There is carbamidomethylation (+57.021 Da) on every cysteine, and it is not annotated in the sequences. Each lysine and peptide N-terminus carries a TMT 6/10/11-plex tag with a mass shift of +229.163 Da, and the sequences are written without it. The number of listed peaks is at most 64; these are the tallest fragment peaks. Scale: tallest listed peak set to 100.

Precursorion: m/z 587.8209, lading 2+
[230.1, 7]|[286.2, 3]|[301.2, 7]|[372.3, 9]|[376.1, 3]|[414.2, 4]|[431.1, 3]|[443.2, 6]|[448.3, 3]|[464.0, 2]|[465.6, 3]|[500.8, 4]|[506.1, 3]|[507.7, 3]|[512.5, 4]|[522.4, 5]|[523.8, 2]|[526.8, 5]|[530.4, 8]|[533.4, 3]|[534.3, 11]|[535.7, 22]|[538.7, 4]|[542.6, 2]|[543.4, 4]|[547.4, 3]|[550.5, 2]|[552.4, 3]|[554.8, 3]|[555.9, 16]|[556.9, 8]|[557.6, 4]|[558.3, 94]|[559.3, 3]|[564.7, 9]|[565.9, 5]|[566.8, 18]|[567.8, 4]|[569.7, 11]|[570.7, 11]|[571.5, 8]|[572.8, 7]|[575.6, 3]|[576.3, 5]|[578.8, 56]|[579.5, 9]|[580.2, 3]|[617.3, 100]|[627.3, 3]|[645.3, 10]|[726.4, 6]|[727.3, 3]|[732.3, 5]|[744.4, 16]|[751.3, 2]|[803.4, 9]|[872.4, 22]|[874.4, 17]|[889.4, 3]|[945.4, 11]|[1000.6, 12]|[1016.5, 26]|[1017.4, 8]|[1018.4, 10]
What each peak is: 530.4 y4+ | 617.3 y5+ | 732.3 y6+ | 803.4 y7+ | 874.4 y8+ | 301.2 b1+ | 372.3 b2+ | 443.2 b3+ | 558.3 b4+ | 645.3 b5+ | 744.4 b6+ | 872.4 b7+ | 1000.6 b8+ | 286.2 y2-NH3+ | 414.2 y3-NH3+ | 627.3 b5-H2O+ | 726.4 b6-H2O+ | 578.8 precursor-H2O++ | 559.3 b4+ isotope | 727.3 b6-H2O+ isotope
Likeliest peptide: AAADSVQQR (very high)
PTMs: only the fixed ones; Elemental formula: C45[13C]4H84N15[15N]O17; Theoretical neutral mass: 1173.6305 Da; Explained intensity: 58%; Precursor neutral mass: 1173.627 Da; Specificity: one end was not made by the enzyme

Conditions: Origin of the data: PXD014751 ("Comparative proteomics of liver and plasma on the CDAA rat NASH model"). Species of origin: Rattus norvegicus. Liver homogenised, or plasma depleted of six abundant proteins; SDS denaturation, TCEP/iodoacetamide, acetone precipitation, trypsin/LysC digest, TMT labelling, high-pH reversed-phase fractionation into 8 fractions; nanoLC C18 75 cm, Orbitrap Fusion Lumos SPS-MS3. Sample conditions: strain: Han Wistar (RjHan:WI); time: 12 weeks on diet; diet: CDAA and CSAA animals mixed in one TMT plex. Proteins were digested with trypsin. Instrument and fragmentation method: Orbitrap Fusion Lumos, CID. Fragments were measured at unit resolution, so match them within 0.5 m/z.